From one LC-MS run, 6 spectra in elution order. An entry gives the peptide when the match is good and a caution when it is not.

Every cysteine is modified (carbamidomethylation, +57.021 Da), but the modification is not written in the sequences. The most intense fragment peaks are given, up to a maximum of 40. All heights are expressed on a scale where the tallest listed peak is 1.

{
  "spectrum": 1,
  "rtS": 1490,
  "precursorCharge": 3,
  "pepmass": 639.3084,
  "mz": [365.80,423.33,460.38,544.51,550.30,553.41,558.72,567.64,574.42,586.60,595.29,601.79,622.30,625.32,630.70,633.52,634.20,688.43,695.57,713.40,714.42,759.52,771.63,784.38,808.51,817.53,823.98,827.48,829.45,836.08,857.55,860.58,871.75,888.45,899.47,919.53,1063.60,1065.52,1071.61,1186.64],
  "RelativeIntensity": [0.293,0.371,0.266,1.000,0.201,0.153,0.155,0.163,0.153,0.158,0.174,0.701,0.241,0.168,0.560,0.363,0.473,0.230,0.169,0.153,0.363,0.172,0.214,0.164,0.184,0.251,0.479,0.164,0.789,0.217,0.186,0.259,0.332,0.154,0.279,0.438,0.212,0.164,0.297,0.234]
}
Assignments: 688.43 y6, 817.53 y7 +E, 888.45 y8 +A, 713.40 b6, 784.38 b7 +A, 899.47 b8 +D, 550.30 b10^2+ +EA, 633.52 p-18^3+
First choice: QRAEDLADEAEEANRAK
Confidence: 95%
PTMs: none | Formula: C76H126N26O32 | Matched intensity: 15% | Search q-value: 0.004

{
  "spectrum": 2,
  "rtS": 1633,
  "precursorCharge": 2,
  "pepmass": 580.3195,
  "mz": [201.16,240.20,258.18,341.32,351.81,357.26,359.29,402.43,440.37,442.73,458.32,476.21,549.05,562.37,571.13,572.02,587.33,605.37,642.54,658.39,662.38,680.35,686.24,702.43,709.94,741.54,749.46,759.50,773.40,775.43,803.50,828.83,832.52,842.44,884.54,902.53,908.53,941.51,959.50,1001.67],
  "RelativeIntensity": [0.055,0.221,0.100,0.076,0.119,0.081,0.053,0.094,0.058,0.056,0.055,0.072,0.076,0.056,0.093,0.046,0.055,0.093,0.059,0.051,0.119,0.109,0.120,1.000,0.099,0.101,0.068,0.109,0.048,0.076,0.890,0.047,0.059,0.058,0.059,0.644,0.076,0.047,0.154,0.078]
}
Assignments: 476.21 y4, 605.37 y5 +E, 702.43 y6 +P, 351.81 y6^2+, 803.50 y7 +T, 402.43 y7^2+, 902.53 y8 +V, 1001.67 y9 +V, 258.18 b3 +GTV, 357.26 b4 +V, 587.33 y5-18, 884.54 y8-18, 240.20 b3-18, 440.37 b5-18, 571.13 p-18^2+
First choice: GTVVTPEITSR
Confidence: 98%
PTMs: none | Formula: C49H86N14O18 | Matched intensity: 66% | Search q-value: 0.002

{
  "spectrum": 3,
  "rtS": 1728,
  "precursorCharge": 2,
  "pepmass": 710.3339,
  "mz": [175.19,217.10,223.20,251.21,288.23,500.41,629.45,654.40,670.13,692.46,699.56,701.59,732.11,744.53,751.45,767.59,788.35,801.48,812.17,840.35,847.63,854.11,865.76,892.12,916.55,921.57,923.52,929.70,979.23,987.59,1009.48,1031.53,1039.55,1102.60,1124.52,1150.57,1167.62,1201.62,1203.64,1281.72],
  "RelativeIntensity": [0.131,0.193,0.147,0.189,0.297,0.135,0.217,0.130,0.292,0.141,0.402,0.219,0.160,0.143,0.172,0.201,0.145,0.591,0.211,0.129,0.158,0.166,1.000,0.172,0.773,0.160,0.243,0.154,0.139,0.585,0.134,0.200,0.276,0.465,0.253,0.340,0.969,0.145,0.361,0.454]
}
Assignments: no assignments
First choice: no peptide assigned

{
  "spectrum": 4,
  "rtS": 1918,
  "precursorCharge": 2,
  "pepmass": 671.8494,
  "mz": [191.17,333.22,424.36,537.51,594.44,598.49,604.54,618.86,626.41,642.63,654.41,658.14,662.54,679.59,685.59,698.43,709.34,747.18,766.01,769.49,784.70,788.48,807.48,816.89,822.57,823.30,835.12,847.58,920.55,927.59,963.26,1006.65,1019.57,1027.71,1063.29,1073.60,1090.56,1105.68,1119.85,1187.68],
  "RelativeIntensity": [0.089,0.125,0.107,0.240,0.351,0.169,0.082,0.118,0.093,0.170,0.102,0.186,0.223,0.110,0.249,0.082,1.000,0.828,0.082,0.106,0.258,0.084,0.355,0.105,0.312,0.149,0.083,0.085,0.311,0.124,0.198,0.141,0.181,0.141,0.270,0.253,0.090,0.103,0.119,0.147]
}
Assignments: no assignments
First choice: no peptide assigned

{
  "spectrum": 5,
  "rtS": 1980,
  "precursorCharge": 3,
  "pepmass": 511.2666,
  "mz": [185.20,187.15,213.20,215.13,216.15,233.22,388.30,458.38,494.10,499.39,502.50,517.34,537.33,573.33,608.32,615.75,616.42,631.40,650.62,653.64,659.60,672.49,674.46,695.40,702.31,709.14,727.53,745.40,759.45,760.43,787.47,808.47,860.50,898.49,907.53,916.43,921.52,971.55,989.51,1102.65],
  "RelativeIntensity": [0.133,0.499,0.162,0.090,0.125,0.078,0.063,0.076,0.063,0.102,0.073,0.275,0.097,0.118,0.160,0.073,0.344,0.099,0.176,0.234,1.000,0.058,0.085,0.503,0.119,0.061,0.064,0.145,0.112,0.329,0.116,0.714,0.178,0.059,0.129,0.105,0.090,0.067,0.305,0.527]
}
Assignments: no assignments
First choice: unassigned

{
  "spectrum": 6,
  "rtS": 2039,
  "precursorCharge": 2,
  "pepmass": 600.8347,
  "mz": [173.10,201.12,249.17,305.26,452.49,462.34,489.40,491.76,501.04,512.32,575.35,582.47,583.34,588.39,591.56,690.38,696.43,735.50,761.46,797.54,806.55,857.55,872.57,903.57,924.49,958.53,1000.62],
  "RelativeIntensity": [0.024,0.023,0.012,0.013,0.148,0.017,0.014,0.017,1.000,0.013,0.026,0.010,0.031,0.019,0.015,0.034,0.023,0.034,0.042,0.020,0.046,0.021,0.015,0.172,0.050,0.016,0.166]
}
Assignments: 305.26 y3 +TGK, 489.40 y5 +AL, 735.50 y7 +FV, 806.55 y8 +A, 903.57 y9 +P, 452.49 y9^2+, 1000.62 y10 +P, 501.04 y10^2+, 201.12 b2 +AE, 173.10 a2
First choice: AEPPAFVALTGK
Confidence: 98%
PTMs: none | Formula: C56H89N13O16 | Matched intensity: 81% | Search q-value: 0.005

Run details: Sample conditions: run type: fraction series; organism: Candidatus Nanohaloarchaeum antarcticus with Halorubrum lacusprofundi (enrichment co-culture); material: cells (whole cell protein extract); extract: SDS-PAGE gel slice, in-gel trypsin digest; fraction: gel slice 95-175 kDa. Proteins were cut into peptides with trypsin. Run on Orbitrap Fusion Lumos. Fragment m/z values are accurate only to about 0.5.